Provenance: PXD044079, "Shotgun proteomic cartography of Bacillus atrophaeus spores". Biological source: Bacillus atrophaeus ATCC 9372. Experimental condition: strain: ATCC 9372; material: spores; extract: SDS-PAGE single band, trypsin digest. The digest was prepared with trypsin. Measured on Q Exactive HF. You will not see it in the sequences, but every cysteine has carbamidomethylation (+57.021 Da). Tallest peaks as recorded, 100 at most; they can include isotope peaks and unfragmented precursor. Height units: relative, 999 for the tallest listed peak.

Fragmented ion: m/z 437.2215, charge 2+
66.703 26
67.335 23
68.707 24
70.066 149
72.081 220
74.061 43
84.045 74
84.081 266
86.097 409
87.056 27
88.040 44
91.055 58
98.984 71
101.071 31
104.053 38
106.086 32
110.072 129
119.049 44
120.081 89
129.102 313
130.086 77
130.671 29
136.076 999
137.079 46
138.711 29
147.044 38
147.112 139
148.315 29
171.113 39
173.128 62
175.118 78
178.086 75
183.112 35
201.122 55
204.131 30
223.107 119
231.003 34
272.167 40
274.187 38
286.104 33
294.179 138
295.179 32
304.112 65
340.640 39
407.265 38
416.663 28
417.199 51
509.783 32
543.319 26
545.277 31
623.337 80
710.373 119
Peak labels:
mz,ion
147.112,y1+
294.179,y2+
407.265,y3+
623.337,y5+
710.373,y6+
129.102,y1-H2O+
130.086,y1-NH3+
223.107,a2+
286.104,internal SSE-H2O
304.112,internal SSE
417.199,internal SSEI
84.045,Imm-E-H2O
84.081,Imm-K-NH3
86.097,Imm-L/I
120.081,Imm-F
136.076,Imm-Y
137.079,Imm-Y isotope
295.179,y2+ isotope
Possible identities:
- YSSEIFK	99%
Mods: none
Formula: C41H60N8O13
Theoretical neutral mass: 872.4280 Da
Bonds covered: 5 of 6
Source protein: Teichoic acid biosynthesis protein F (BATR1942_15750, A0ABN3ZDI9)
Location: 501-507
Observed mass: 872.428 Da
Order not fixed by the main ion series: S3-E4